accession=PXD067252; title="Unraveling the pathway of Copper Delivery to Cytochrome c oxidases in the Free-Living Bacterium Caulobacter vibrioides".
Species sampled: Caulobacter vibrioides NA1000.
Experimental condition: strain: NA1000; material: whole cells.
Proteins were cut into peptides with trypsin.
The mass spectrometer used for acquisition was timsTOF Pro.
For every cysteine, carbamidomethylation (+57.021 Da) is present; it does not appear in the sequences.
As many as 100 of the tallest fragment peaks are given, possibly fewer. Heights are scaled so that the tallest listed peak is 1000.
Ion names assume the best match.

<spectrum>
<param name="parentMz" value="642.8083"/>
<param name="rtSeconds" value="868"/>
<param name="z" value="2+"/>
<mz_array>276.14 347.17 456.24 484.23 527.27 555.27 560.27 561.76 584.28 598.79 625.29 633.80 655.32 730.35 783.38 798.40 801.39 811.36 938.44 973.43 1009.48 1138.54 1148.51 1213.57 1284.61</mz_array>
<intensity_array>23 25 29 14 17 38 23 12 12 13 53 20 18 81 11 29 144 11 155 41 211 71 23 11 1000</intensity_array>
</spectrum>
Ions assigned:
730.35	y8
801.39	y9 +A
938.44	y10 +H
1009.48	y11 +A
276.14	b2 +FQ
347.17	b3 +A
484.23	b4 +H
555.27	b5 +A
798.40	b7 +SR
1138.54	b11
560.27	y12-H2O 2+
456.24	a4
527.27	a5
633.80	precursor-H2O 2+
1284.61	precursor
Candidates, best first: {"FQAHASRPAGDGA": "99%"}
Mods: none | Calculated mass: 1283.6007 Da | Precursor error: +1.1 ppm | Species: Caulobacter vibrioides | Neutral mass: 1283.602 Da | Order not shown by the fragments: F1-Q2, S6-R7, P8-D11, G12-A13